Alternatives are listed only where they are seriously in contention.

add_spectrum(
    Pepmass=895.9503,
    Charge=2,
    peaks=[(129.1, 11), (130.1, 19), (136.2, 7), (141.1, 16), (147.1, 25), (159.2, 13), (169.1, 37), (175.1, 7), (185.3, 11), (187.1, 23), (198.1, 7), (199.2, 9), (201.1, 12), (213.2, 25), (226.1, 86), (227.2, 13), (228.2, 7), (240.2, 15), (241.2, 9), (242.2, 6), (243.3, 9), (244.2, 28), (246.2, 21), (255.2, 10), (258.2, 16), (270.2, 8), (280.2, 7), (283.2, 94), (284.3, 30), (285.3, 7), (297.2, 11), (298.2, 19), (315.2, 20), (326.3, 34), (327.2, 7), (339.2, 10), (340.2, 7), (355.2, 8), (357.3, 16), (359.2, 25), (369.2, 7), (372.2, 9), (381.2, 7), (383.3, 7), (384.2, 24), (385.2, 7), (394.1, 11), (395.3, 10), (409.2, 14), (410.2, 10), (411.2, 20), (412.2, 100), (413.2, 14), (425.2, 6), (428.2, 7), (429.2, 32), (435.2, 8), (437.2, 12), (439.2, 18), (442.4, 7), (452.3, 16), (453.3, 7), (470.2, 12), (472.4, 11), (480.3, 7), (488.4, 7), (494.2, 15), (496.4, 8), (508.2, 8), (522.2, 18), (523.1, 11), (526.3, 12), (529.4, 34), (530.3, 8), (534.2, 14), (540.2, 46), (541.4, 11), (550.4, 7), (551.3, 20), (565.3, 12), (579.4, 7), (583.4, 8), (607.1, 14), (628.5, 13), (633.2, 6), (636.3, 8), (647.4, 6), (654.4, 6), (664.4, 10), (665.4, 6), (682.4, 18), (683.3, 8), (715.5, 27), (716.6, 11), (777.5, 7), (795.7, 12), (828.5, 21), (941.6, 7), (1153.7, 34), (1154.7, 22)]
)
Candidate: (+42.01)-S(+79.97)GGGEQPDILSVGILVK - 0.99
Modified residues: acetylation on the N-terminus and phosphorylation on S1; Error: -0.1 ppm; Share of listed intensity explained: 41%; Species: Mus musculus; Order not fixed by the main ion series: S1-G4, E5-Q6, P7-D8
Matched peaks: 129.1 [y1-H2O]; 147.1 [y1]; 169.1 [b2-H3PO4]; 226.1 [b3-H3PO4]; 246.2 [y2]; 283.2 [b4-H3PO4]; 359.2 [y3]; 381.2 [b4]; 412.2 [b5-H3PO4]; 413.2 [b5-H3PO4 M+1]; 472.4 [y4]; 529.4 [y5]; 530.3 [y5 M+1]; 540.2 [b6-H3PO4]; 541.4 [b6-H3PO4 M+1]; 628.5 [y6]; 715.5 [y7]; 716.6 [y7 M+1]; 828.5 [y8]; 941.6 [y9]; 1153.7 [y11]; 1154.7 [y11 M+1]

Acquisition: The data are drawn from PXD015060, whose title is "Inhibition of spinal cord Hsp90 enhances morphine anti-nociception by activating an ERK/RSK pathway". Sample source (organism): Mus musculus. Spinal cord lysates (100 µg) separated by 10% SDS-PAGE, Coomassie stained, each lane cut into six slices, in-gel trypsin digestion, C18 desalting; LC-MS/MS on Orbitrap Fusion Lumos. The sample: material: spinal cord lysate; extract: SDS-PAGE gel slice, in-gel trypsin digest. Instrument for these spectra: Orbitrap Fusion Lumos. Fragment masses are of low resolution, good to about 0.5 m/z.